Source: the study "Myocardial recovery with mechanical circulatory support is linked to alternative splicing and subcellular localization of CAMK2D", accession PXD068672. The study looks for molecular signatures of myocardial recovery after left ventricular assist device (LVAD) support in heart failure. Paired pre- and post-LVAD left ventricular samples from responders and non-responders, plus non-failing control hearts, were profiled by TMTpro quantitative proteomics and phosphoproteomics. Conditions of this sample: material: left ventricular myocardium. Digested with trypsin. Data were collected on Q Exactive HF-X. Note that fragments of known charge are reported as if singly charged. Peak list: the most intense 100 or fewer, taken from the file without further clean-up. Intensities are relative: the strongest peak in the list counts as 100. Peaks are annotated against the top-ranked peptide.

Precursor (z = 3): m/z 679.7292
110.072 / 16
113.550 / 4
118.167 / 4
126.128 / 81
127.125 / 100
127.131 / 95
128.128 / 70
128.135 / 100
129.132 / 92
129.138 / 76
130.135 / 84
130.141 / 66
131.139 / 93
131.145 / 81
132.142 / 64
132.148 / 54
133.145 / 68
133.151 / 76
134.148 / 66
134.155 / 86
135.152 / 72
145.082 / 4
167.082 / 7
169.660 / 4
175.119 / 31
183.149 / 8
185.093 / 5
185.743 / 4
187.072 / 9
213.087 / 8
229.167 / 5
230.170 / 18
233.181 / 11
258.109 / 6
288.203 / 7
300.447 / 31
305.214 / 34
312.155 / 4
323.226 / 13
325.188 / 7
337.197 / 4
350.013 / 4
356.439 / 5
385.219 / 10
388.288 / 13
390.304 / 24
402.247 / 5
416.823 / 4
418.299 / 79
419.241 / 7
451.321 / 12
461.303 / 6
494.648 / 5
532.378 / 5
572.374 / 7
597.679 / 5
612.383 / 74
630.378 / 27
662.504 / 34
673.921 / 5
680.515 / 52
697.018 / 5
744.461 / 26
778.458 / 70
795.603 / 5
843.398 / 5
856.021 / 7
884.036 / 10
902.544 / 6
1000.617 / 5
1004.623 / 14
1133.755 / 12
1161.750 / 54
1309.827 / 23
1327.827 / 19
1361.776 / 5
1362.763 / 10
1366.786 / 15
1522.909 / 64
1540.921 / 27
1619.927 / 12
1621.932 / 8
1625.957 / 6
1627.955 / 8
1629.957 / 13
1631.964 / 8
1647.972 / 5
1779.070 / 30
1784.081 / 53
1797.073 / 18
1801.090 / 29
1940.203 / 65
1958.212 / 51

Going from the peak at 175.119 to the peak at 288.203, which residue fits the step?
With a residue mass of 113.084, leucine or isoleucine (L/I) matches the gap of 113.084.

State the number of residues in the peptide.
Its length is 12 residues.

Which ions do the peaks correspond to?
175.119	y1
288.203	y2
402.247	y3
612.383	y5
418.299	b1
630.378	b3
1161.750	b5
385.219	y3-NH3
778.458	y7-H3PO4
1309.827	y9-H3PO4
572.374	b5-H2O^2
1327.827	b7-H3PO4
390.304	a1
1133.755	a5
312.155	int. PDV
325.188	int. PIN
744.461	int. PDVK(+304.21)
305.214	intact tag
126.128	reporter
127.125	reporter
127.131	reporter
128.128	reporter
128.135	reporter
129.132	reporter
129.138	reporter
130.135	reporter
130.141	reporter
131.139	reporter
131.145	reporter
132.142	reporter
132.148	reporter
133.145	reporter
133.151	reporter
134.148	reporter
134.155	reporter
135.152	reporter

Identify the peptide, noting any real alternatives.
(+304.21)-LPDVK(+304.21)PS(+79.97)PINLR
Estimated probability: 99%

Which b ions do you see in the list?
b1, b3 and b5.

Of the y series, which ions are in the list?
y1, y2, y3 and y5.